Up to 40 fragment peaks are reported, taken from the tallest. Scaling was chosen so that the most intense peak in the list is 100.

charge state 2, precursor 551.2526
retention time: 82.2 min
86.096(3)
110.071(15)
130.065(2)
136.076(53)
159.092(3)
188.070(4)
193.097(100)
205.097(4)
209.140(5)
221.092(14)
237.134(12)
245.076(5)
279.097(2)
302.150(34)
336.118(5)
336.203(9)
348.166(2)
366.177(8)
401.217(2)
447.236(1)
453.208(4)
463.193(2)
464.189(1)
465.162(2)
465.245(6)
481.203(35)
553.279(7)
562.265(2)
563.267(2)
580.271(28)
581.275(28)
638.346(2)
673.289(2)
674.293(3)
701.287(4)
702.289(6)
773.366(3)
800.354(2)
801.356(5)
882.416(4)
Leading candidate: GYDEVHVPW, 99%
Theoretical neutral mass: 1100.4927 Da | Precursor mass error: -1.9 ppm | Bond coverage: 6 of 8 | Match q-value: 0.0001 | Neutral mass: 1100.491 Da | Stretches of unproven order: G1-Y2, V5-H6
Identified fragments:
86.096(3) (n/a)
110.071(15) (H immonium)
130.065(2) (n/a)
136.076(53) (Y immonium)
159.092(3) (W immonium)
188.070(4) (n/a)
193.097(100) (a2)
205.097(4) (y1)
209.140(5) (internal VH-CO)
221.092(14) (b2)
237.134(12) (internal VH)
245.076(5) (internal DE)
279.097(2) (internal YD)
302.150(34) (y2)
336.118(5) (b3)
336.203(9) (internal VHV)
348.166(2) (internal EVH-H2O)
366.177(8) (internal EVH)
401.217(2) (y3)
447.236(1) (n/a)
453.208(4) (n/a)
463.193(2) (n/a)
464.189(1) (n/a)
465.162(2) (b4)
465.245(6) (internal EVHV)
481.203(35) (internal DEVH)
553.279(7) (n/a)
562.265(2) (n/a)
563.267(2) (n/a)
580.271(28) (n/a)
581.275(28) (n/a)
638.346(2) (n/a)
673.289(2) (a6)
674.293(3) (n/a)
701.287(4) (b6)
702.289(6) (n/a)
773.366(3) (n/a)
800.354(2) (b7)
801.356(5) (n/a)
882.416(4) (n/a)

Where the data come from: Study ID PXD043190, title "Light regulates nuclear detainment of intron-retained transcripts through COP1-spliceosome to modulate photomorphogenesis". Organism of origin: Arabidopsis thaliana. Peptides were generated by digestion with trypsin. MS instrument: Orbitrap Fusion | fragmentation: HCD.